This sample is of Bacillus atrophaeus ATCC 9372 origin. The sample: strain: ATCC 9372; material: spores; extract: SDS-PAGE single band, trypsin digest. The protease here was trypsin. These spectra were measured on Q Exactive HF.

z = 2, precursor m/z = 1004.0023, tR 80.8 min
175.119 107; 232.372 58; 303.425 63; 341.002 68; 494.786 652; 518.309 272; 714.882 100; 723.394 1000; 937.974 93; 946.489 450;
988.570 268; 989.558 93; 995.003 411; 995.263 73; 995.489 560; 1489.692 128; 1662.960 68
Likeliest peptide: DMSIDGITADGKREPVFR (0.90)
Modified residues: none
Formula: C85H139N25O29S
Precursor error: +0.5 ppm
Intensity explained: 76%
Cleavages seen: 5 of 17
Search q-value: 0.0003
Protein match: Aminopeptidase (BATR1942_04990, A0ABM5LW09)
Order taken from the database: M2-D5, G6-D10, G11-E14, P15-F17
Labelled peaks: y1 (175.119), y4 (518.309), y8 (988.570), y13++ (723.394), y17++ (946.489), b14 (1489.692), y13-NH3++ (714.882), y17-NH3++ (937.974), parent-H2O++ (995.003), parent-NH3++ (995.489)